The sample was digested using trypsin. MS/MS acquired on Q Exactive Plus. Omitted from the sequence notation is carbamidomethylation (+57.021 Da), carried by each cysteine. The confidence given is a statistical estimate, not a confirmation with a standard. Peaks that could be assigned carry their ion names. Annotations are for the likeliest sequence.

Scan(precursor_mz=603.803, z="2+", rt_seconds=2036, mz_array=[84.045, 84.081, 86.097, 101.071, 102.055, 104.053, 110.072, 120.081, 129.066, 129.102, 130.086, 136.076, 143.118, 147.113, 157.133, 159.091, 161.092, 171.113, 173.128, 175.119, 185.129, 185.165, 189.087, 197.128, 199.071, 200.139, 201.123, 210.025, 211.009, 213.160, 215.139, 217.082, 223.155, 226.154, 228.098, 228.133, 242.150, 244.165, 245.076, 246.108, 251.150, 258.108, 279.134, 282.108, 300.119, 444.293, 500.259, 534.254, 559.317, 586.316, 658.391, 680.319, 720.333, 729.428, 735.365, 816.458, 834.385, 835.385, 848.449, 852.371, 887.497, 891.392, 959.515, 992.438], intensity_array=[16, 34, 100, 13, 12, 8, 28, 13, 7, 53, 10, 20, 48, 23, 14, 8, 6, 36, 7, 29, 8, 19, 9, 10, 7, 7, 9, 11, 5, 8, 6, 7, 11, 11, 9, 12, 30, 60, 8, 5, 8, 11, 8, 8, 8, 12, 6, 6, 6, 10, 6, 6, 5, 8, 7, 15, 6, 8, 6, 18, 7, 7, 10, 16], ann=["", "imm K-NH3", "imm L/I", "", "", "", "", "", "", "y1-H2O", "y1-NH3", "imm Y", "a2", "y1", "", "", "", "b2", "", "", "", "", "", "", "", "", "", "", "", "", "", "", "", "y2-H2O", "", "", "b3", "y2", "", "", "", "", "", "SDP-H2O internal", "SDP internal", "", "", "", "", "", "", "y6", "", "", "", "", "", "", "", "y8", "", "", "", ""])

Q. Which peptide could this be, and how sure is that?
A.
1) GIALGDAYSDPK: 99%

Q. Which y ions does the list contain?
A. y1, y2, y6 and y8.

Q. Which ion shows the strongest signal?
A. m/z 86.097: imm L/I, the immonium ion of leucine or isoleucine.

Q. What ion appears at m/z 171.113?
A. m/z 171.113 is assigned as b2, that is, the first 2 residues (GI), charge 1+.

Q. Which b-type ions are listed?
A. b2 and b3.